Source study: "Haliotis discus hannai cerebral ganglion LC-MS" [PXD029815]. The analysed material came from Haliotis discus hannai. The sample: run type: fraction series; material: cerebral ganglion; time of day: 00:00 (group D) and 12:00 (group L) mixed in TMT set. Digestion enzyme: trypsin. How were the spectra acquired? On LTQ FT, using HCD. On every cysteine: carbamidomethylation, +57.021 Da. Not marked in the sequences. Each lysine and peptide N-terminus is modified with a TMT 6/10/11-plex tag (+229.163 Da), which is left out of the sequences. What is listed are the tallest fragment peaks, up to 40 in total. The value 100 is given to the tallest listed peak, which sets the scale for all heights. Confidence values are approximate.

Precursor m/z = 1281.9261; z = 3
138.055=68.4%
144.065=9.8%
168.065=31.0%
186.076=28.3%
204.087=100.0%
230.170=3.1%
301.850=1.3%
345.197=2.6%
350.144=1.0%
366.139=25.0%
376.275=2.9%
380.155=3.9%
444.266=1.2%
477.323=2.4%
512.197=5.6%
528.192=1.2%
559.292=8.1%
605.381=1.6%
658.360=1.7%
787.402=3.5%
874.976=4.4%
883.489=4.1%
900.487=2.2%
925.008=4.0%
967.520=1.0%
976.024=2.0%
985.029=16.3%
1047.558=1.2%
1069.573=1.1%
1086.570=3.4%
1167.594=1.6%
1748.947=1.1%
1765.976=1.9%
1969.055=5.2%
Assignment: DVDVELFNQTK plus an N-glycan near 2077 Da; its composition is open, taking the precursor as the M+1 isotope peak (good, 90%)
Observed mass: 3842.756 Da
Assignments:
138.055=68.4% = HexNAc fragment
144.065=9.8% = HexNAc fragment
168.065=31.0% = HexNAc-2H2O
186.076=28.3% = HexNAc-H2O
204.087=100.0% = HexNAc
230.170=3.1% = intact tag
301.850=1.3% = ?
345.197=2.6% = b1
350.144=1.0% = ?
366.139=25.0% = HexHexNAc
376.275=2.9% = y1
380.155=3.9% = ?
444.266=1.2% = b2
477.323=2.4% = y2
512.197=5.6% = HexHexNAcFuc
528.192=1.2% = Hex2HexNAc
559.292=8.1% = b3
605.381=1.6% = y3
658.360=1.7% = b4
787.402=3.5% = b5
874.976=4.4% = ?
883.489=4.1% = Y0^2
900.487=2.2% = b6
925.008=4.0% = ?
967.520=1.0% = ?
976.024=2.0% = ?
985.029=16.3% = Y1^2
1047.558=1.2% = b7
1069.573=1.1% = ?
1086.570=3.4% = Y2^2
1167.594=1.6% = Y3^2
1748.947=1.1% = ?
1765.976=1.9% = Y0
1969.055=5.2% = Y1